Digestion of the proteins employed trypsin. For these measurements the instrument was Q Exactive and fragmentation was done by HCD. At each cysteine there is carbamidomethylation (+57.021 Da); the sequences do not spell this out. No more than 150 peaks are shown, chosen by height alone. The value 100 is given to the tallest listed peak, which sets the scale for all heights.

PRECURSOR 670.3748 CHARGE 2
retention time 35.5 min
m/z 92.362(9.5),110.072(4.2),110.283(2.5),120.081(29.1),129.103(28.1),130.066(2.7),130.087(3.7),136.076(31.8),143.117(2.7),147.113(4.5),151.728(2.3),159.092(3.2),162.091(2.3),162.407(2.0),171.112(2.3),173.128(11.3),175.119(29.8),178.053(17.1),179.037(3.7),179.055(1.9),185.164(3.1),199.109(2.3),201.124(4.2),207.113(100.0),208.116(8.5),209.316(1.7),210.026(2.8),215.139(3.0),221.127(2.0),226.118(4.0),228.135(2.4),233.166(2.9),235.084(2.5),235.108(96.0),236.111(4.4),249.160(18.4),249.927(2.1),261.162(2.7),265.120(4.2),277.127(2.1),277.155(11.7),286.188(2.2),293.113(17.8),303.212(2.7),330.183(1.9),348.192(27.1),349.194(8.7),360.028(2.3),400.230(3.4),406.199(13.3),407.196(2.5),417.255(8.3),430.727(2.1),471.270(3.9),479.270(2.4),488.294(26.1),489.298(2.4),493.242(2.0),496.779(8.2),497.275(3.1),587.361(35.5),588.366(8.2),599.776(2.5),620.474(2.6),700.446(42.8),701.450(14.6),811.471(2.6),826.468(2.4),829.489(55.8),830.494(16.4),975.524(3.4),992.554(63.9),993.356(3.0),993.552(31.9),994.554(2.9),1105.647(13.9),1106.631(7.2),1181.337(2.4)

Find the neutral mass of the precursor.
First m/z − 1.00728, then × 2: 1338.735 Da.

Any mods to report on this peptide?
No, nothing to report.

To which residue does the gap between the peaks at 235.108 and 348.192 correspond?
The gap equals 113.084 and corresponds to leucine or isoleucine (L/I), which has a residue mass of 113.084.

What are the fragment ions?
175.119 [y(1)] | 303.212 [y(2)] | 417.255 [y(3)] | 488.294 [y(4)] | 587.361 [y(5)] | 700.446 [y(6)] | 829.489 [y(7)] | 992.554 [y(8)] | 496.779 [y(8)++] | 235.108 [b(2)] | 348.192 [b(3)] | 286.188 [y(2)-NH3] | 400.230 [y(3)-NH3] | 471.270 [y(4)-NH3] | 811.471 [y(7)-H2O] | 975.524 [y(8)-NH3] | 330.183 [b(3)-H2O] | 493.242 [b(4)-H2O] | 207.113 [a(2)] | 143.117 [internal VA-CO] | 171.112 [internal VA] | 233.166 [internal FL-CO] | 249.160 [internal LY-CO] | 261.162 [internal FL] | 265.120 [internal YE-CO] | 277.155 [internal LY] | 293.113 [internal YE] | 406.199 [internal LYE] | 120.081 [imm(F)] | 136.076 [imm(Y)] | 208.116 [a(2) isotope] | 236.111 [b(2) isotope] | 349.194 [b(3) isotope] | 489.298 [y(4) isotope] | 588.366 [y(5) isotope] | 701.450 [y(6) isotope] | 830.494 [y(7) isotope] | 993.552 [y(8) isotope] | 994.554 [y(8) 2nd isotope]

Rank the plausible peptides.
SFLYEIVANKR
Assignment confidence: 99%
Next best: none found

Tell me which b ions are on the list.
b2 and b3.

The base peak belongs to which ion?
m/z 207.113 is assigned as a(2), that is, the first 2 residues (SF), charge 1+, minus CO.